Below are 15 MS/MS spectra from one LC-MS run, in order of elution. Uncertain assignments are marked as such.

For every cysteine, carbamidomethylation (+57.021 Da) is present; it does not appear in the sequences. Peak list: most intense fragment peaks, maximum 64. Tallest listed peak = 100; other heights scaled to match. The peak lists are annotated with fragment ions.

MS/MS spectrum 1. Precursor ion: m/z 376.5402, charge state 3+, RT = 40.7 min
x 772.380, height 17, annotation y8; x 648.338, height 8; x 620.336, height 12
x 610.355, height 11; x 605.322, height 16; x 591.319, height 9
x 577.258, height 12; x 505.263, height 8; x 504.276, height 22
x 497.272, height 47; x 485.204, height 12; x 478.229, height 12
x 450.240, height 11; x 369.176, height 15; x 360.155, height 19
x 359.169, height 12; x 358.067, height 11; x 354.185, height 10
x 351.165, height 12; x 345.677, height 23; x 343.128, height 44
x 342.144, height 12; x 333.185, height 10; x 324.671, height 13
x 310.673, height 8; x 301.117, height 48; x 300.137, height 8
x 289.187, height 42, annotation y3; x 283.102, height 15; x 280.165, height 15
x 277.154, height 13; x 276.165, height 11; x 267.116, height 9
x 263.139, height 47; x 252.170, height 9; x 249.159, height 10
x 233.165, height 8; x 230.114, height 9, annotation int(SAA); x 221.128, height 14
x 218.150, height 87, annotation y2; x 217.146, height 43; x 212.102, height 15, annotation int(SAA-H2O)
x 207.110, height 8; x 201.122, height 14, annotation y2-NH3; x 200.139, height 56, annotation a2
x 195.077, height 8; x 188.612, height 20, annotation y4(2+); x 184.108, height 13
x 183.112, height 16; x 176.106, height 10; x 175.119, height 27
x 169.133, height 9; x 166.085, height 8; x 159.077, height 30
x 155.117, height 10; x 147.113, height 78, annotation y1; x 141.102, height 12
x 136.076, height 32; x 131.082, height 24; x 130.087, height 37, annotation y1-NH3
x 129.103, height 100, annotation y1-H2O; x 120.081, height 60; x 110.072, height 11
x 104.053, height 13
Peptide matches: {"NLKED[-18.0106]GISAAK": "about even", "NLKE[-18.0106]DGISAAK": "less likely", "NLKEDGIS[-18.0106]AAK": "less likely"}
Protein match: Guanine nucleotide-binding protein G(o) subunit alpha (GNAO1, P09471)

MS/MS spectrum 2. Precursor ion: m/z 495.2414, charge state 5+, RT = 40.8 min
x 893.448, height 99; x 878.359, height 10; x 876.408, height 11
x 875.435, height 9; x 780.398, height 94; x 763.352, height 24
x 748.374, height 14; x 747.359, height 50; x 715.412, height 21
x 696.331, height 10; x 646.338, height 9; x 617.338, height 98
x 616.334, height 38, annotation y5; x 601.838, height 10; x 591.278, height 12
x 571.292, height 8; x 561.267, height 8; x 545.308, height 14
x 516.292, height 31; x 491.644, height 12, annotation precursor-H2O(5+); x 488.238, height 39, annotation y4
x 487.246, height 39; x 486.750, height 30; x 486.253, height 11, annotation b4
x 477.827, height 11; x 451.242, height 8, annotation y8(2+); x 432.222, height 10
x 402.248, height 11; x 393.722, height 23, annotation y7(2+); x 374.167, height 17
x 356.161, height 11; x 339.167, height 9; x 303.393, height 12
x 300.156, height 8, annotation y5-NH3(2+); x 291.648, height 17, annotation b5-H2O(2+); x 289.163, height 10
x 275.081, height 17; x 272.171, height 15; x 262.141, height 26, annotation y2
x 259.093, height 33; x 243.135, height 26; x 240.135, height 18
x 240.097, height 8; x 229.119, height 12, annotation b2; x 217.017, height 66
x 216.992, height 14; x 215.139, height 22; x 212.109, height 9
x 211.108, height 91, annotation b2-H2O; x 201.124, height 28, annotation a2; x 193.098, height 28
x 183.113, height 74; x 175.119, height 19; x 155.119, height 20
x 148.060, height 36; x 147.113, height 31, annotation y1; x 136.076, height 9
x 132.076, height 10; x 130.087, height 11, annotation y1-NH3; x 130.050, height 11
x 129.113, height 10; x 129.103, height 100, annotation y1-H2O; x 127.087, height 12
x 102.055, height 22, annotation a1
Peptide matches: {"Q[+0.9840]VEKNDDDQKIEQDGIKPEDK": "about even", "QVEKN[+0.9840]DDDQKIEQDGIKPEDK": "less likely", "QVEKNDDDQ[+0.9840]KIEQDGIKPEDK": "less likely", "QVEKNDDDQKIEQ[+0.9840]DGIKPEDK": "less likely"}
Protein match: Neuromodulin (GAP43, P17677)

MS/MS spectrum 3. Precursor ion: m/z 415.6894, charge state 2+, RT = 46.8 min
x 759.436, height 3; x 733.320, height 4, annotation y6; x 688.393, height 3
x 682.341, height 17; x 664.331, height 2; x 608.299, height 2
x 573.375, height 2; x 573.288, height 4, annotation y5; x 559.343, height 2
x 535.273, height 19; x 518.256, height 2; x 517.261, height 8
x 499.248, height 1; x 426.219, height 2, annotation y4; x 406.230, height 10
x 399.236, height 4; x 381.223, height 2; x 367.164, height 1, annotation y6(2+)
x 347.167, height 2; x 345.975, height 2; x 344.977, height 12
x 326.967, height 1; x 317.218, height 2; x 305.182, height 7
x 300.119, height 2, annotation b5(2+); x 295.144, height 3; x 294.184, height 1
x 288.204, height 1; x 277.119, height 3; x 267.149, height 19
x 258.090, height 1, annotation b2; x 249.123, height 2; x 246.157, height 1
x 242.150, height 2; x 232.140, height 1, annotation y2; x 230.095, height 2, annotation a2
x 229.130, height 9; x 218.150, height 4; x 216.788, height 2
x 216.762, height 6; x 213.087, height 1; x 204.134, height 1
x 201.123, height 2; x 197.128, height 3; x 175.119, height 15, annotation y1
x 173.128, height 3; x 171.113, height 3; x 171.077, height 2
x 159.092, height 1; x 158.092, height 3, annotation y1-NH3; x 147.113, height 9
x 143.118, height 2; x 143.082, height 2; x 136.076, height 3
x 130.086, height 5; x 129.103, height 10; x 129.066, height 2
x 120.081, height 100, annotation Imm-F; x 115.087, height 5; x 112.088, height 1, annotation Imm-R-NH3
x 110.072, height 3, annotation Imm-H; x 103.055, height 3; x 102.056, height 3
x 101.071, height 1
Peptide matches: {"PCFHGGR": "more likely than not"}

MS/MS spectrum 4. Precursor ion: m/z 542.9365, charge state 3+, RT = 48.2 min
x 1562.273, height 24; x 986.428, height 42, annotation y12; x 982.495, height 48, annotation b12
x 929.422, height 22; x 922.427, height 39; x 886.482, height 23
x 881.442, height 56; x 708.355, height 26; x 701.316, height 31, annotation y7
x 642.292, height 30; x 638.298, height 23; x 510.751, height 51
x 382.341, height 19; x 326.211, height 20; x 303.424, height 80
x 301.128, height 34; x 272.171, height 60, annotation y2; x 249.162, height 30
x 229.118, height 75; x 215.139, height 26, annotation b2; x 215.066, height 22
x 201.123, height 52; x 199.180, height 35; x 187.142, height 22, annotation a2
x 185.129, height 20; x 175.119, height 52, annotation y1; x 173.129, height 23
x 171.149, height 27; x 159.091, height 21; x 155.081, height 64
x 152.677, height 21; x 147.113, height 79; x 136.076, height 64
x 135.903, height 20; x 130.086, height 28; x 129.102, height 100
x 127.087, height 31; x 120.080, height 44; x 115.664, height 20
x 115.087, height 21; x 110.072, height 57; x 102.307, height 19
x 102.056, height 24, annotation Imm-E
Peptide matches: {"TLSLQPGGGGGGGEDAPR as its M+1 isotope": "highly likely"}
Modifications: none | Chemical formula: C66H108N22O26 | Calculated mass: 1624.7805 Da | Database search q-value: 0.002 | Protein match: Adhesion G protein-coupled receptor B2 (ADGRB2, O60241)

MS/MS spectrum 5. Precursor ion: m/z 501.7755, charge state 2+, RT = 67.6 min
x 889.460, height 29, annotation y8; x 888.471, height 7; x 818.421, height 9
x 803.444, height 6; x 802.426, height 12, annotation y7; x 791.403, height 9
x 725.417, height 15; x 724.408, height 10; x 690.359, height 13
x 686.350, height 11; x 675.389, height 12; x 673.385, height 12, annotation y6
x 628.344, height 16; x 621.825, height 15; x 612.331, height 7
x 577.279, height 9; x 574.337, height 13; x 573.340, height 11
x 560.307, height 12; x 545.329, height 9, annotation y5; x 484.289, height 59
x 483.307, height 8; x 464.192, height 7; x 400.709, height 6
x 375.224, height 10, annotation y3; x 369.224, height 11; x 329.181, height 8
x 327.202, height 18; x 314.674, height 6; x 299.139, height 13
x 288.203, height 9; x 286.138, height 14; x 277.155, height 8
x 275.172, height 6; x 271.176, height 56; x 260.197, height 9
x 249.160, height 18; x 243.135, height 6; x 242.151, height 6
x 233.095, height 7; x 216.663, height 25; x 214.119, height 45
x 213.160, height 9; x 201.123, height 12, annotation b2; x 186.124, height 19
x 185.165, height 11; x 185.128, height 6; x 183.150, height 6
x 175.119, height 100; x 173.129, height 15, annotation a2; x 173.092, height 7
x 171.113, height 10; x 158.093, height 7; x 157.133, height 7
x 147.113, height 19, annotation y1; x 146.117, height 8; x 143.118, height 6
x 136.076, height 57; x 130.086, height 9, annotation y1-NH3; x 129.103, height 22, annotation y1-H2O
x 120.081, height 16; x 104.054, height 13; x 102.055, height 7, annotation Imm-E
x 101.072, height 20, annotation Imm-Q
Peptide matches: {"LSEQGILDK": "highly likely"}
Modifications: none | Chemical formula: C43H75N11O16 | Calculated mass: 1001.5393 Da

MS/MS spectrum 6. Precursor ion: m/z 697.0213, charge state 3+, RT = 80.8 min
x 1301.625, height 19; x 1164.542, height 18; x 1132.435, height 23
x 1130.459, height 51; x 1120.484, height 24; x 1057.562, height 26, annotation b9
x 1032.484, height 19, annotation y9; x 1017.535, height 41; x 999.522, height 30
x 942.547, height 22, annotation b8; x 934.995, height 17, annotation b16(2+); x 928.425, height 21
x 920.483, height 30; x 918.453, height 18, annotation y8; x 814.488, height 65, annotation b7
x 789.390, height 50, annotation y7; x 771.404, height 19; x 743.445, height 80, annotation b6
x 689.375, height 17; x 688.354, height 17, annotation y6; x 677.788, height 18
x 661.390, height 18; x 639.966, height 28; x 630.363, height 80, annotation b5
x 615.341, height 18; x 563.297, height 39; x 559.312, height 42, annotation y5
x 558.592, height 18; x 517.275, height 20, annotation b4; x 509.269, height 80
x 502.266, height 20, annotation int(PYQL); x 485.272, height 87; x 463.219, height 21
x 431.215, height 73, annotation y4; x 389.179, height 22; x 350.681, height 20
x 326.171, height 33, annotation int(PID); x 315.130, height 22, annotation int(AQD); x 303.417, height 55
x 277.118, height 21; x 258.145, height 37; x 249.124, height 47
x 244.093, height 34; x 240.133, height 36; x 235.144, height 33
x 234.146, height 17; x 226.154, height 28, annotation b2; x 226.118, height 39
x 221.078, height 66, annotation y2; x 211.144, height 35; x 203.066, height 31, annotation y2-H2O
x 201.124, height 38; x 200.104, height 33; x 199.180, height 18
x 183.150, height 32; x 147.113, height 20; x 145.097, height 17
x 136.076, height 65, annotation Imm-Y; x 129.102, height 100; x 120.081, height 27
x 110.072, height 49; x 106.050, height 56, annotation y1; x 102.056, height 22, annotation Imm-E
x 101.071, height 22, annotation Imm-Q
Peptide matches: {"KPYQLIAQDNETEKPIDS": "almost certain"}
Modifications: none | Chemical formula: C91H145N23O33 | Calculated mass: 2088.0375 Da | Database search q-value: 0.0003 | Protein match: Excitatory amino acid transporter 1 (SLC1A3, P43003) | Peptide ends: one end was not made by the enzyme

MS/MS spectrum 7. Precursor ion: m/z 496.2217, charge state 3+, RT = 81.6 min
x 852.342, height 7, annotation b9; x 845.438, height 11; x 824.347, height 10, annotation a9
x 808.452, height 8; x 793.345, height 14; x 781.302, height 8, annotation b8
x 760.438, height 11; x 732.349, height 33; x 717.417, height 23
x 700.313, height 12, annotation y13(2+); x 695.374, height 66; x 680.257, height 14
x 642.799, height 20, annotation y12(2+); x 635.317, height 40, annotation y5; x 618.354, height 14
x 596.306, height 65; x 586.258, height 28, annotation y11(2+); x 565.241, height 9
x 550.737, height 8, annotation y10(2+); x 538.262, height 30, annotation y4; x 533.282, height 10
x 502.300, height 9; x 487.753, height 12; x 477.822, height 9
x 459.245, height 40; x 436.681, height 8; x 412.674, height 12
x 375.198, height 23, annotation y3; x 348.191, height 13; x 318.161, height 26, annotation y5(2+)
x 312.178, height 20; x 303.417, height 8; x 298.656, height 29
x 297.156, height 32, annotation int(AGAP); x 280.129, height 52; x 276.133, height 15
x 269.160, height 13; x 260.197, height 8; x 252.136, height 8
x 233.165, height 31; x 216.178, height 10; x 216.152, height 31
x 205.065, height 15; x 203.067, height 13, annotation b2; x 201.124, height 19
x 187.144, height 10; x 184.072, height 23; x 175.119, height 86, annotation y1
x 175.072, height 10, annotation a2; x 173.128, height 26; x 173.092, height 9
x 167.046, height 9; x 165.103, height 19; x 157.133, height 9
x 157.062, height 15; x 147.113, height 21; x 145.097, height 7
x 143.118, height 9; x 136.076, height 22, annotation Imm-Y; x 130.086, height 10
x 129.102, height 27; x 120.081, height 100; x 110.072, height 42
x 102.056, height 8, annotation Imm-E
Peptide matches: {"SDLAVEAGAPYAER, carrying a calcium ion in place of two protons (+37.947 Da) at an undetermined site": "highly likely"}
Protein match: Immunoglobulin superfamily member 8 (IGSF8, Q969P0)

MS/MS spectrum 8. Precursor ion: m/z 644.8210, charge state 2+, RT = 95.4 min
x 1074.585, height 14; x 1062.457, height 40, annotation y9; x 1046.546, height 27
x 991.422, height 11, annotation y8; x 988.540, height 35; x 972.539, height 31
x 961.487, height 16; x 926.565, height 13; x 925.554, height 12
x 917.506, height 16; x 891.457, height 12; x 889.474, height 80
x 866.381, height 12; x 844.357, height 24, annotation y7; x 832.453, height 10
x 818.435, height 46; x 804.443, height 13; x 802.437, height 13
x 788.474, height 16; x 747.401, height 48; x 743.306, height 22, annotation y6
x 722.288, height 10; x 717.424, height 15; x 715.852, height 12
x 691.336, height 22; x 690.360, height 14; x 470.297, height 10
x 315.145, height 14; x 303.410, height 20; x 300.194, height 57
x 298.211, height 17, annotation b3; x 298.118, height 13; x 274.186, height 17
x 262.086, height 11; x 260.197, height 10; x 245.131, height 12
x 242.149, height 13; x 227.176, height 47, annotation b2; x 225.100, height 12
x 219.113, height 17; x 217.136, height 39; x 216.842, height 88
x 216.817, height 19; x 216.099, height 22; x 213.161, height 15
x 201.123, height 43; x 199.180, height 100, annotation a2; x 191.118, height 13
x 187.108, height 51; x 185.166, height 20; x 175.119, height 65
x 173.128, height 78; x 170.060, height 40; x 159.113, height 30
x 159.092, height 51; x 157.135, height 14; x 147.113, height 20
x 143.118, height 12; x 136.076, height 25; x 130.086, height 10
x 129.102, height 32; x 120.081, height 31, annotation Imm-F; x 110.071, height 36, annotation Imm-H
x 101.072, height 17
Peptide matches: {"LIAFTSEHSHF": "about even"}

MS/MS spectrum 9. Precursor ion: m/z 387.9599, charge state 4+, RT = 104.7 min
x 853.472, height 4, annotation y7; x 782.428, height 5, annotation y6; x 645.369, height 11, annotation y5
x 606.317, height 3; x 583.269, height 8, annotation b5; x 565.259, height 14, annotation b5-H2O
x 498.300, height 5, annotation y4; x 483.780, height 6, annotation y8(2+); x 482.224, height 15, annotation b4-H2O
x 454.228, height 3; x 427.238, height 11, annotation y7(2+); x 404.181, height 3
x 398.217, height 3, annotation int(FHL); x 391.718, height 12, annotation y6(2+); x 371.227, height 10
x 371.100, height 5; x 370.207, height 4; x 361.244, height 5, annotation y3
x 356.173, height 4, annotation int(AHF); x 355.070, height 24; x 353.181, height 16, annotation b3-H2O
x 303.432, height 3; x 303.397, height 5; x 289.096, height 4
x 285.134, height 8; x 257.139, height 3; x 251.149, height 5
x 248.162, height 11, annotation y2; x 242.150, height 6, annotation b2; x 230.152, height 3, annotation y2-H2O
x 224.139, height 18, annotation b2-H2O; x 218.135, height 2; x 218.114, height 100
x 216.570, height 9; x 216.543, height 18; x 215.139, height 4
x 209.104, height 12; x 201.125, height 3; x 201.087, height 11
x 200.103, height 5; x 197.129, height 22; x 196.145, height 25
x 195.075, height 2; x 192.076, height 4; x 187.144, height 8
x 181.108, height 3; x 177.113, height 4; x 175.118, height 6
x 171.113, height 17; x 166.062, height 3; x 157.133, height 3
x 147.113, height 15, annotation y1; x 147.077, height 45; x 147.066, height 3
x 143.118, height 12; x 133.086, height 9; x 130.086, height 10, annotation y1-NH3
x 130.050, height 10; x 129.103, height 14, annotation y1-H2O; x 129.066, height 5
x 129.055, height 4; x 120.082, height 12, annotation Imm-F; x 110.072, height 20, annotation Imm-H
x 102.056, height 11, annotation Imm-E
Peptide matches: {"QIEET[-18.0106]LAHFHLTK": "about even", "QIE[-18.0106]ETLAHFHLTK": "less likely", "QIEE[-18.0106]TLAHFHLTK": "less likely"}
Protein match: Hexokinase-1 (HK1, P19367)

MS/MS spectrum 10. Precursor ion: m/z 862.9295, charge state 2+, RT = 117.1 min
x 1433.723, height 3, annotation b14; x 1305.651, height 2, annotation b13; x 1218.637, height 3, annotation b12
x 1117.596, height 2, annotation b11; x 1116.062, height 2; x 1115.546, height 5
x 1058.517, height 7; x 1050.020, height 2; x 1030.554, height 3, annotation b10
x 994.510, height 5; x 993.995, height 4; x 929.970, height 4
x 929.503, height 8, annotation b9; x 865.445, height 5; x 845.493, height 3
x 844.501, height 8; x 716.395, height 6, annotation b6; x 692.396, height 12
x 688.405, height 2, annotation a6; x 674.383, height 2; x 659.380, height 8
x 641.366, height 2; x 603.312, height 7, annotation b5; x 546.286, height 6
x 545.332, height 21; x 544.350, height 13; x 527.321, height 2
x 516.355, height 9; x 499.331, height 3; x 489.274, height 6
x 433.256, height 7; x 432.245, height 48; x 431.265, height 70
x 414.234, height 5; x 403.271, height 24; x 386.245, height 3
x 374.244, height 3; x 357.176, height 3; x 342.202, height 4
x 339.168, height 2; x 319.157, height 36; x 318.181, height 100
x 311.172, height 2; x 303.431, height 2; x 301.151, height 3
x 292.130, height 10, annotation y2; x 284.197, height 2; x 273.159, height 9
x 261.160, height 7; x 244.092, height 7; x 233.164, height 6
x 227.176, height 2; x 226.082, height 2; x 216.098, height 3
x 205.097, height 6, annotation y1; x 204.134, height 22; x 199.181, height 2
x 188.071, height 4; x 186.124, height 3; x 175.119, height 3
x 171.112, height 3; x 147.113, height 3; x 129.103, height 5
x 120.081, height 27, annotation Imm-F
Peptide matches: {"KPTEFIGGVTSTSQSW": "highly likely"}
Modifications: none | Chemical formula: C77H117N19O26 | Calculated mass: 1723.8417 Da | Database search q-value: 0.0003 | Protein match: Band 4.1-like protein 3 (EPB41L3, Q9Y2J2) | Peptide ends: one end was not made by the enzyme

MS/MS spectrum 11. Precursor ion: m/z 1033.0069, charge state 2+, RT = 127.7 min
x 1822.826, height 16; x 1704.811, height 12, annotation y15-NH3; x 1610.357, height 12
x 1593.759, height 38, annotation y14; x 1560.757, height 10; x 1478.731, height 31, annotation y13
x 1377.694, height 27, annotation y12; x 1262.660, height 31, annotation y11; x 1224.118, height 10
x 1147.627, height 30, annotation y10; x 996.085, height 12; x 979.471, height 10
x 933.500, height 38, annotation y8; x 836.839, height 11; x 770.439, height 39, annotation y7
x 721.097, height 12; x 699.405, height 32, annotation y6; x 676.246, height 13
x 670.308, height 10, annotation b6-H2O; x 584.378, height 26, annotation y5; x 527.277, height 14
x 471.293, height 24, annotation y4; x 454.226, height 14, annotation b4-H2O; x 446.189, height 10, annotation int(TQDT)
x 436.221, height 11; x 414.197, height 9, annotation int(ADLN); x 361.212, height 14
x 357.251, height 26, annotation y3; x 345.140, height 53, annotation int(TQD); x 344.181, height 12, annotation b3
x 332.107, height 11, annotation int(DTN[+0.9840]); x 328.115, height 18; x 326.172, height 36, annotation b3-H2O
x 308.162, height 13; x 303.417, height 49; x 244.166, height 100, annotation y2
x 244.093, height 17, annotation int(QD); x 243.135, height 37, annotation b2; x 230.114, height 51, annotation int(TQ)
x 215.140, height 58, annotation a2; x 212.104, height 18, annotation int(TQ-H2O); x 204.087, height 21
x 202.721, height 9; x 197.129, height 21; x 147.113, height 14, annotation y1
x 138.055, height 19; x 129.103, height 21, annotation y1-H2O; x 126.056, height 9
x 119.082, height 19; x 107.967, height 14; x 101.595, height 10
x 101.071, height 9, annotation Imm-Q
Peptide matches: {"EITQDTN[+0.9840]DITYADLNLPK": "almost certain"}
Modifications: deamidation on N7 | Chemical formula: C89H141N21O35 | Calculated mass: 2063.9899 Da | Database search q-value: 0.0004 | Protein match: Tyrosine-protein phosphatase non-receptor type substrate 1 (SIRPA, P78324)

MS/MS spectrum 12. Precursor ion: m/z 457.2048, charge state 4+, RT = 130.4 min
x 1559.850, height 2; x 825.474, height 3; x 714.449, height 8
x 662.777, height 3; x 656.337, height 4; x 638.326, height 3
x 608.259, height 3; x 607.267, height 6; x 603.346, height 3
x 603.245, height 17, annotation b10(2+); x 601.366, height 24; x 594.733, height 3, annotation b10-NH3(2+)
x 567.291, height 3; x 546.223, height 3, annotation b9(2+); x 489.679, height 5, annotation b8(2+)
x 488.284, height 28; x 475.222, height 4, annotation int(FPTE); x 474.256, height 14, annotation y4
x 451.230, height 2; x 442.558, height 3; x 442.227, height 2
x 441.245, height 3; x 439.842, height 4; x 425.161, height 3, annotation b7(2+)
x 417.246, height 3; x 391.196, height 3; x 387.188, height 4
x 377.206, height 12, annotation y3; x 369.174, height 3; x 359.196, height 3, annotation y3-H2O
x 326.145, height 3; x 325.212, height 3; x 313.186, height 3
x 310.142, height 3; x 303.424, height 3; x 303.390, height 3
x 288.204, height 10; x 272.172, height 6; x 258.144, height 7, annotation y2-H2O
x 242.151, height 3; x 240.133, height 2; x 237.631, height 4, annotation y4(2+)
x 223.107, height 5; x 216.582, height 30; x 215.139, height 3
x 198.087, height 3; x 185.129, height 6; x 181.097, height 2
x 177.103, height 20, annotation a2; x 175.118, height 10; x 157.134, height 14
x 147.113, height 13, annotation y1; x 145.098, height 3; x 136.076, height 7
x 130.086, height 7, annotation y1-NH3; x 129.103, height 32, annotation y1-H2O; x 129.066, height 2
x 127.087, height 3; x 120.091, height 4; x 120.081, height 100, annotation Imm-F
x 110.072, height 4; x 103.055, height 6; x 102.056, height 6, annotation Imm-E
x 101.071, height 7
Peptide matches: {"GFKFDTDELNFPTEK with a calcium ion in place of two protons (+37.947 Da); the site is not settled": "highly likely"}
Protein match: Sodium/potassium-transporting ATPase subunit alpha-2 (ATP1A2, P50993)

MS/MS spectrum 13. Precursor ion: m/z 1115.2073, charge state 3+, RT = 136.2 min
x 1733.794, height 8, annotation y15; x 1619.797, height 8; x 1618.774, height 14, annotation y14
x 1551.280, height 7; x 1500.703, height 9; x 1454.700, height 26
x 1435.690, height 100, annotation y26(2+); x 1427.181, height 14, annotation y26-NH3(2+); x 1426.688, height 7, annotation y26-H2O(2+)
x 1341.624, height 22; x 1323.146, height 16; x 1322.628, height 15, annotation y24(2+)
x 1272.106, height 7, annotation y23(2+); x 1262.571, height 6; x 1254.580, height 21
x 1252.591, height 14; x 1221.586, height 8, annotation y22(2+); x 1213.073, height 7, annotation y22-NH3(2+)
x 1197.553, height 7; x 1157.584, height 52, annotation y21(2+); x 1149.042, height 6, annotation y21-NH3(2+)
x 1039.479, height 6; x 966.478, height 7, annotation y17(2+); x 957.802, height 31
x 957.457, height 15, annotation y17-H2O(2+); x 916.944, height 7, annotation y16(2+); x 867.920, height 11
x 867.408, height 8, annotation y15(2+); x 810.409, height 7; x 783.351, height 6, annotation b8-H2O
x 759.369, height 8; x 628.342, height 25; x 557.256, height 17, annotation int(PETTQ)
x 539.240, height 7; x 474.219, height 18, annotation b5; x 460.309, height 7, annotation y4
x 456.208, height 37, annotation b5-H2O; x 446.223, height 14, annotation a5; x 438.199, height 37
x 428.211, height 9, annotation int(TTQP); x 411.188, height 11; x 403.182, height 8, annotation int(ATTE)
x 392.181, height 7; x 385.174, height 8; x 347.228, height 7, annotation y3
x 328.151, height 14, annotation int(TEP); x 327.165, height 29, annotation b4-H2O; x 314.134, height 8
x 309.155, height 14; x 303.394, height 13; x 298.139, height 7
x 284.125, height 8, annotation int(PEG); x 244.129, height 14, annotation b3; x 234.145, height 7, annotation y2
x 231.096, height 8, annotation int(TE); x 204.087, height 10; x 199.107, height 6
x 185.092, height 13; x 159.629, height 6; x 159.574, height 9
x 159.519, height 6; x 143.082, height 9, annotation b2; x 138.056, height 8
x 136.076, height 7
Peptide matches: {"AATTEPETTQPEGVVVN[+0.9840]GREEEQTAEEILSK": "highly likely"}
Modifications: deamidation on N17 | Chemical formula: C139H227N37O58 | Calculated mass: 3342.5951 Da | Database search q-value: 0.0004 | Protein match: Beta-adducin (ADD2, P35612)

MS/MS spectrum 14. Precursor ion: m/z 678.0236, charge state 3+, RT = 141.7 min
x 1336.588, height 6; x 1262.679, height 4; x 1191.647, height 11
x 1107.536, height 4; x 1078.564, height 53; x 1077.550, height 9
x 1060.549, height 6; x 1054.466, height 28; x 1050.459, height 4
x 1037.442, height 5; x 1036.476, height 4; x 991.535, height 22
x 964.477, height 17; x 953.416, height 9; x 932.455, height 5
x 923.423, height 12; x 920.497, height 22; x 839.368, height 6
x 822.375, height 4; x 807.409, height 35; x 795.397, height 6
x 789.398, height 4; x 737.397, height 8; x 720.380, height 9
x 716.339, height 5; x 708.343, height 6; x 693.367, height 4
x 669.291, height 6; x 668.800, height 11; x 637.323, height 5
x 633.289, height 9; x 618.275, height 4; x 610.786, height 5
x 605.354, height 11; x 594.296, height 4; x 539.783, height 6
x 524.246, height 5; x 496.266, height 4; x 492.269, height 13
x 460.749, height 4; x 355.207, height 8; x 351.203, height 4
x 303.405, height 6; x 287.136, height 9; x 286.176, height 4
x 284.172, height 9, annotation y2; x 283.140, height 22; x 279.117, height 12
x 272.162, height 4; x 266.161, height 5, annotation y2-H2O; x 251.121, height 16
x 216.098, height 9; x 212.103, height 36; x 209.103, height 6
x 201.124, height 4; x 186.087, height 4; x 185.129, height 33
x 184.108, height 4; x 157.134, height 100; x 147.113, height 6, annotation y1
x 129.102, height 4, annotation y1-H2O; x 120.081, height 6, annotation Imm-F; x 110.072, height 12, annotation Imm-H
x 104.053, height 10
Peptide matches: {"NLNFENLRETLRTFHK": "less likely", "TSVNVVGD[-18.0106]SFGAGIVYHLSK": "less likely", "T[-18.0106]SVNVVGDSFGAGIVYHLSK": "less likely"}

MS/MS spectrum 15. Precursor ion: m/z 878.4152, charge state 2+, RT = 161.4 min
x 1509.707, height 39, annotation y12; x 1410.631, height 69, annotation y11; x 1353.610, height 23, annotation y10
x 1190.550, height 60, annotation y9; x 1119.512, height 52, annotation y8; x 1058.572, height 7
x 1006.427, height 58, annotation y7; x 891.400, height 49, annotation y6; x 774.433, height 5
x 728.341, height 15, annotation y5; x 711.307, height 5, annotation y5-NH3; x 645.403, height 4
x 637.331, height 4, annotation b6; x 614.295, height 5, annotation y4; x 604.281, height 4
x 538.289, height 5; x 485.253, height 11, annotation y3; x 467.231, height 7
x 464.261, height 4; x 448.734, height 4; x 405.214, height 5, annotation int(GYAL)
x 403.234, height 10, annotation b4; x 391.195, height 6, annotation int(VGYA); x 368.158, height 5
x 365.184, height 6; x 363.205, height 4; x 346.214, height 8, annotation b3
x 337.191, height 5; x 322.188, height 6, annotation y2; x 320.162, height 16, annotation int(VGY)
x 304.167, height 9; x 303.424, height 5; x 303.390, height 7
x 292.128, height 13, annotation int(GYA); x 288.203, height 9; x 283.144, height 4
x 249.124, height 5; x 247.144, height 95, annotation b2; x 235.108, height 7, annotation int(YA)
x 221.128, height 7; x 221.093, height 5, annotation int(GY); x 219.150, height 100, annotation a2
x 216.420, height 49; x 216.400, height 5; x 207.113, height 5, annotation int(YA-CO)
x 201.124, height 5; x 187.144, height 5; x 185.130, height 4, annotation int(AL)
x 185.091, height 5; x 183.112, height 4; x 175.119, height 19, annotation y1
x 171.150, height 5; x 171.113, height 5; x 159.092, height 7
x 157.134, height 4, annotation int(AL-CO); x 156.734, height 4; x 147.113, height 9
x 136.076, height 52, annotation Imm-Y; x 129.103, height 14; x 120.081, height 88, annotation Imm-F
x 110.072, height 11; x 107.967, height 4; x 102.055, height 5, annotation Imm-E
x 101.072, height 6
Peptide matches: {"FVVGYALDYNEYFR": "highly likely"}
Modifications: none | Chemical formula: C85H114N18O23 | Calculated mass: 1754.8304 Da | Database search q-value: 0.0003 | Peptide ends: one end was not made by the enzyme

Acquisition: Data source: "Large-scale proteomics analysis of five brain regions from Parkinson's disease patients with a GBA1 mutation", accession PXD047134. In terms of species, the sample is from Homo sapiens. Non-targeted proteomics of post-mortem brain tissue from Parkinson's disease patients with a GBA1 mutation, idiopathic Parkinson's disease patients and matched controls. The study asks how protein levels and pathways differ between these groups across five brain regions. Experimental condition: material: brain tissue; clinical group: idiopathic Parkinson's disease. The sample was digested using trypsin. For these measurements the instrument was Q Exactive HF and fragmentation was done by HCD.